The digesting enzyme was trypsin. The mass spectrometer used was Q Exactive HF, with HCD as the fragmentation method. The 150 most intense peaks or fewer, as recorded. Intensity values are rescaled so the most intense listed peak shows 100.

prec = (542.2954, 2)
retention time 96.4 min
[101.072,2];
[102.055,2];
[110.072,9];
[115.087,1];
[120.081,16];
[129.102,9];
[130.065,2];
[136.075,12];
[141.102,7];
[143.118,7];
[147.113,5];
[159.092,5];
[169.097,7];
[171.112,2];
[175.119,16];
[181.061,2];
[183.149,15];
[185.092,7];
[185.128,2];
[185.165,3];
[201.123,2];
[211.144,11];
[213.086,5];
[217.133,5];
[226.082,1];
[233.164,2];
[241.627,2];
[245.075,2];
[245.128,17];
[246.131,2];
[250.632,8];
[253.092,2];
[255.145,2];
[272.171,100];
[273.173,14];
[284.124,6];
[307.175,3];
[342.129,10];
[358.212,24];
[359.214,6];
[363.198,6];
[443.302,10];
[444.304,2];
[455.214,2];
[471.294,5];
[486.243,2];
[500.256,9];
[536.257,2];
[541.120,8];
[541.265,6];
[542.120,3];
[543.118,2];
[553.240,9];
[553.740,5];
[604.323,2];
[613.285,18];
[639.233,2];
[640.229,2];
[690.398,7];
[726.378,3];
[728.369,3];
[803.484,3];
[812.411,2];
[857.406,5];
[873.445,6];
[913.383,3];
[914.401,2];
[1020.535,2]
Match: LPFIPEDPR, probability 98%
PTMs: none
Calculated monoisotopic mass: 1082.5760 Da
Error: +0.2 ppm
Intensity explained: 59%
Order taken from the database: L1-P2, P5-D7
Identified fragments: y1 (175.119) | y2 (272.171) | y6 (726.378) | y7 (873.445) | b2 (211.144) | b3 (358.212) | b4 (471.294) | b7 (812.411) | y2-NH3 (255.145) | a2 (183.149) | a4 (443.302) | int(DP-CO) (185.092) | int(DP) (213.086) | int(PF-CO) (217.133) | int(ED) (245.075) | int(PF) (245.128) | int(PED) (342.129) | int(IPED) (455.214) | immonium E (102.055) | immonium F (120.081) | int(PF) M+1 (246.131) | y2 M+1 (273.173) | b3 M+1 (359.214) | a4 M+1 (444.304)